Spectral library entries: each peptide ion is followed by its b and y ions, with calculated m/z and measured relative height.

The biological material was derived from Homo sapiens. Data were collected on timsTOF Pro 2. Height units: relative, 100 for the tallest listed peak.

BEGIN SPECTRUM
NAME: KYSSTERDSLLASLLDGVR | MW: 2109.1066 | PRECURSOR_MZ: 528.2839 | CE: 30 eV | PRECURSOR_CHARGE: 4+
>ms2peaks
331.209: 58 = y3+ / 446.236: 100 = y4+ / 559.320: 54 = y5+ / 584.286: 47 = b10++ /
672.404: 23 = y6+ / 676.346: 41 = b12++ / 759.436: 11 = y7+ / 1054.480: 11 = b9+ /
1167.564: 11 = b10+
END SPECTRUM

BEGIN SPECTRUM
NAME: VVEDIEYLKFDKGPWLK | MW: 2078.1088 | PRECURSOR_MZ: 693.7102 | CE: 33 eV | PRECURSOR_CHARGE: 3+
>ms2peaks
272.168: 56 = y4++ / 443.214: 16 = b4+ / 543.329: 7 = y4+ / 556.298: 29 = b5+ /
600.350: 7 = y5+ / 616.364: 47 = y10++ / 697.895: 8 = y11++ / 728.445: 37 = y6+ /
762.417: 24 = y12++ / 817.427: 8 = b14++ / 818.958: 100 = y13++ / 843.472: 15 = y7+ /
876.472: 15 = y14++ / 940.993: 38 = y15++ / 990.527: 82 = y16++ / 990.541: 31 = y8+ /
1118.636: 14 = y9+ / 1231.720: 15 = y10+ / 1523.826: 33 = y12+
END SPECTRUM

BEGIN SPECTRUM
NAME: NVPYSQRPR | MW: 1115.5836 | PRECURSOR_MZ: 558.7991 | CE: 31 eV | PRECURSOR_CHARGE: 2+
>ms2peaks
272.172: 20 = y2+ / 556.331: 61 = y4+ / 561.267: 100 = b5+ / 643.363: 61 = y5+ /
903.480: 50 = y7+
END SPECTRUM

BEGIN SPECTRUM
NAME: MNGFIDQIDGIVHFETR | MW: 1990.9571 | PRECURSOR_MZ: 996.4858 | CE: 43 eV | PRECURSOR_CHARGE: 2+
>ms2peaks
405.209: 13 = y3+ / 450.181: 42 = b4+ / 552.278: 100 = y4+ / 678.292: 39 = b6+ /
689.337: 71 = y5+ / 788.405: 55 = y6+ / 806.350: 29 = b7+ / 919.434: 30 = b8+ /
958.510: 36 = y8+ / 1034.461: 13 = b9+ / 1073.537: 32 = y9+ / 1186.621: 82 = y10+ /
1314.680: 13 = y11+ / 1429.707: 32 = y12+ / 1587.762: 37 = b14+
END SPECTRUM

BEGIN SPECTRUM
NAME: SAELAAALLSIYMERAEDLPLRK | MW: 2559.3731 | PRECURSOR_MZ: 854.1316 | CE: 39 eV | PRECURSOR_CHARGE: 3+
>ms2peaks
288.119: 37 = b3+ / 313.721: 26 = y5++ / 401.203: 23 = b4+ / 472.240: 89 = b5+ /
513.351: 50 = y4+ / 543.277: 27 = b6+ / 549.325: 25 = y9++ / 613.846: 11 = y10++ /
614.314: 11 = b7+ / 626.435: 60 = y5+ / 727.398: 20 = b8+ / 741.462: 30 = y6+ /
760.898: 100 = y12++ / 817.440: 41 = y13++ / 860.956: 30 = y14++ / 917.498: 36 = y15++ /
927.515: 11 = b10+ / 941.541: 12 = y8+ / 974.040: 56 = y16++ / 1009.559: 50 = y17++ /
1045.077: 47 = y18++ / 1080.596: 55 = y19++ / 1137.138: 14 = y20++ / 1201.659: 29 = y21++ /
1633.873: 9 = y13+
END SPECTRUM

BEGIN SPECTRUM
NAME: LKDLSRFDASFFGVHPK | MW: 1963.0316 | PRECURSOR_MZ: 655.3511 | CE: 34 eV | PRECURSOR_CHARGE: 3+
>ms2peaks
244.166: 75 = y2+ / 357.213: 19 = b3+ / 381.224: 18 = y3+ / 480.293: 39 = y4+ /
488.267: 19 = b8++ / 537.314: 58 = y5+ / 567.301: 35 = b10++ / 684.383: 18 = y6+ /
713.430: 54 = b6+ / 792.414: 68 = b14++ / 804.420: 100 = y14++ / 831.451: 58 = y7+ /
861.934: 74 = y15++ / 918.483: 53 = y8+ / 925.981: 42 = y16++ / 989.520: 19 = y9+
END SPECTRUM

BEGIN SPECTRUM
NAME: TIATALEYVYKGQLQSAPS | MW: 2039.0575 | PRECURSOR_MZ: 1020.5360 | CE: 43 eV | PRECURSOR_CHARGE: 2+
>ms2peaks
274.140: 86 = y3+ / 361.172: 36 = y4+ / 387.224: 41 = b4+ / 458.261: 90 = b5+ /
489.230: 21 = y5+ / 571.345: 93 = b6+ / 602.314: 17 = y6+ / 700.388: 86 = b7+ /
730.373: 43 = y7+ / 787.394: 40 = y8+ / 863.451: 64 = b8+ / 915.489: 100 = y9+ /
962.519: 21 = b9+ / 1078.553: 41 = y10+ / 1177.621: 66 = y11+ / 1340.684: 17 = y12+ /
1438.758: 22 = b13+ / 1469.727: 88 = y13+ / 1551.842: 36 = b14+ / 1582.811: 17 = y14+ /
1653.848: 78 = y15+
END SPECTRUM

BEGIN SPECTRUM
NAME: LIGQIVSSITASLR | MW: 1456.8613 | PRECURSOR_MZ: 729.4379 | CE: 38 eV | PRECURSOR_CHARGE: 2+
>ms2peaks
227.175: 15 = b2+ / 284.197: 21 = b3+ / 288.203: 10 = y2+ / 375.235: 19 = y3+ /
412.255: 52 = b4+ / 446.272: 16 = y4+ / 525.340: 27 = b5+ / 547.320: 30 = y5+ /
660.404: 26 = y6+ / 747.436: 8 = y7+ / 798.472: 18 = b8+ / 834.468: 99 = y8+ /
933.536: 100 = y9+ / 1012.604: 7 = b10+ / 1046.620: 32 = y10+ / 1174.679: 19 = y11+ /
1231.700: 34 = y12+ / 1344.785: 4 = y13+
END SPECTRUM

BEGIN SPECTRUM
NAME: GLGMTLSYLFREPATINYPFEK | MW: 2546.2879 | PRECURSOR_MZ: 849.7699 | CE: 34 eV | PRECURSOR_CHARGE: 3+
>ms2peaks
228.134: 57 = b3+ / 342.174: 100 = y5++ / 359.175: 16 = b4+ / 460.222: 78 = b5+ /
520.277: 30 = y4+ / 573.307: 52 = b6+ / 590.306: 63 = y10++ / 620.331: 32 = b11++ /
660.339: 13 = b7+ / 683.340: 71 = y5+ / 684.853: 65 = b12++ / 732.878: 76 = y12++ /
733.379: 35 = b13++ / 768.898: 16 = b14++ / 797.383: 52 = y6+ / 806.412: 30 = y13++ /
823.402: 44 = b8+ / 862.954: 82 = y14++ / 910.467: 14 = y7+ / 936.486: 28 = b9+ /
944.486: 75 = y15++ / 988.002: 59 = y16++ / 1011.515: 61 = y8+ / 1014.517: 35 = b18++ /
1044.544: 82 = y17++ / 1082.552: 15 = y9+ / 1095.068: 59 = y18++ / 1160.588: 44 = y19++ /
1179.604: 77 = y10+ / 1189.099: 58 = y20++ / 1308.647: 65 = y11+ / 1368.698: 27 = b12+
END SPECTRUM

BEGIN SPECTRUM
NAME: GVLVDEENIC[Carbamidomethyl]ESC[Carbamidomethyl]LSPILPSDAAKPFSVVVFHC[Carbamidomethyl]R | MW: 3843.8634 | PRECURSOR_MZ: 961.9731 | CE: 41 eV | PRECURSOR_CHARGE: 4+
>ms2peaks
270.181: 33 = b3+ / 369.250: 100 = b4+ / 409.211: 23 = y6++ / 472.209: 48 = y3+ /
484.277: 31 = b5+ / 613.319: 21 = b6+ / 619.277: 35 = y4+ / 624.321: 13 = y10++ /
718.345: 11 = y5+ / 742.362: 48 = b7+ / 759.406: 42 = y13++ / 817.414: 47 = y6+ /
856.405: 47 = b8+ / 908.962: 69 = y16++ / 965.504: 10 = y17++ / 969.489: 32 = b9+ /
1022.046: 50 = y18++ / 1070.572: 49 = y19++ / 1114.088: 43 = y20++ / 1129.519: 45 = b10+ /
1247.635: 30 = y10+ / 1258.562: 23 = b11+ / 1294.162: 49 = y23++ / 1358.683: 45 = y24++ /
1438.698: 12 = y25++ / 1505.625: 10 = b13+ / 1517.805: 10 = y13+ / 1618.709: 21 = b14+
END SPECTRUM

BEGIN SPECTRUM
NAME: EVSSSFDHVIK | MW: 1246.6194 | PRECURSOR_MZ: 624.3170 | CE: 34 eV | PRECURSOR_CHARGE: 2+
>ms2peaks
229.118: 34 = b2+ / 260.197: 27 = y2+ / 359.265: 14 = y3+ / 496.324: 100 = y4+ /
611.351: 81 = y5+ / 637.283: 16 = b6+ / 752.310: 12 = b7+ / 758.420: 38 = y6+ /
845.452: 69 = y7+ / 889.369: 14 = b8+ / 932.484: 60 = y8+ / 988.437: 52 = b9+ /
1019.516: 65 = y9+ / 1101.521: 12 = b10+ / 1118.584: 69 = y10+
END SPECTRUM

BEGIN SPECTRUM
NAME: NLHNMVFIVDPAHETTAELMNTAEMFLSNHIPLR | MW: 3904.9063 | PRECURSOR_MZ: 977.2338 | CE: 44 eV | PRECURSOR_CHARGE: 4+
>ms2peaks
228.134: 12 = b2+ / 365.193: 12 = b3+ / 375.224: 75 = y6++ / 385.256: 75 = y3+ /
475.283: 40 = y8++ / 479.236: 23 = b4+ / 485.252: 40 = b8++ / 498.340: 52 = y4+ /
534.787: 98 = b9++ / 548.817: 10 = y9++ / 592.300: 11 = b10++ / 610.277: 46 = b5+ /
635.399: 11 = y5+ / 709.345: 38 = b6+ / 714.377: 100 = y12++ / 744.874: 41 = b13++ /
749.442: 38 = y6+ / 809.396: 40 = b14++ / 821.922: 28 = y14++ / 836.474: 61 = y7+ /
856.413: 56 = b7+ / 887.442: 10 = y15++ / 949.558: 27 = y8+ / 969.497: 11 = b8+ /
1008.506: 31 = y17++ / 1010.483: 52 = b18++ / 1067.025: 22 = b19++ / 1068.566: 24 = b9+ /
1094.548: 19 = y19++ / 1096.626: 11 = y9+ / 1145.072: 52 = y20++ / 1183.593: 10 = b10+ /
1209.593: 20 = y21++ / 1227.667: 11 = y10+ / 1240.091: 87 = b22++ / 1278.123: 24 = y22++ /
1351.683: 11 = b12+ / 1356.709: 21 = y11+ / 1427.746: 12 = y12+ / 1642.837: 11 = y14+
END SPECTRUM

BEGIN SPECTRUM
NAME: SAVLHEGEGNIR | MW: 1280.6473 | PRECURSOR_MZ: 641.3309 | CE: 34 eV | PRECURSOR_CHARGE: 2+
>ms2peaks
258.145: 68 = b3+ / 508.288: 78 = b5+ / 588.310: 94 = y5+ / 637.330: 67 = b6+ /
645.331: 74 = y6+ / 774.374: 100 = y7+ / 823.394: 22 = b8+ / 911.433: 14 = y8+ /
1024.517: 74 = y9+ / 1107.543: 45 = b11+ / 1123.585: 59 = y10+
END SPECTRUM

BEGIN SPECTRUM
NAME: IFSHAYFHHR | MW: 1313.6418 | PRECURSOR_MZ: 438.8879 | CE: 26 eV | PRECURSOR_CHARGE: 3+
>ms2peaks
312.178: 23 = y2+ / 348.192: 100 = b3+ / 449.237: 23 = y3+ / 484.236: 96 = y7++ /
596.305: 43 = y4+ / 759.369: 85 = y5+ / 830.406: 66 = y6+
END SPECTRUM